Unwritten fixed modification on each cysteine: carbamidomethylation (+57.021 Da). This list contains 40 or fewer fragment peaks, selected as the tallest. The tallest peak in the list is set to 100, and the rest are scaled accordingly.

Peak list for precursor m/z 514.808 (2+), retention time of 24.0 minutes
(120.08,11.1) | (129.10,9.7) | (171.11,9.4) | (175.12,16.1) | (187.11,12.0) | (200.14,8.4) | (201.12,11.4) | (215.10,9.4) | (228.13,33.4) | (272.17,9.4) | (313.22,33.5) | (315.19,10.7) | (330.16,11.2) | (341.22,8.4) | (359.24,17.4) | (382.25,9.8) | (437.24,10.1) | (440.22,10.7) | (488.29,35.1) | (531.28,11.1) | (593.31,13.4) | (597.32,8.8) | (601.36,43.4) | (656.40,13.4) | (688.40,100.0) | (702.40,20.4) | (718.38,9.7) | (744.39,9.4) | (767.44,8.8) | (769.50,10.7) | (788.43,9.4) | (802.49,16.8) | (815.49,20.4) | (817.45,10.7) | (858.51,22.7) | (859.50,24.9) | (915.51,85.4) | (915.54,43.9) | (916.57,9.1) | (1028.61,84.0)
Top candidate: IGGLSLEIAR
Certainty: secure
Elemental formula: C45H81N13O14
Intensity explained: 51%
Backbone bonds with an ion: 7 of 9
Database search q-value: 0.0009
Observed mass: 1027.601 Da
Ions assigned: 171.11 (b2) | 175.12 (y1) | 200.14 (a3) | 228.13 (b3) | 313.22 (a4) | 341.22 (b4) | 359.24 (y3) | 488.29 (y4) | 601.36 (y5) | 688.40 (y6) | 858.51 (y8) | 859.50 (y8 isotope) | 1028.61 (precursor)

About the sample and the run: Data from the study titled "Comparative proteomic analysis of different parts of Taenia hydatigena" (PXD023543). Source organism: Taenia hydatigena. Digested with trypsin. Run on TripleTOF 5600.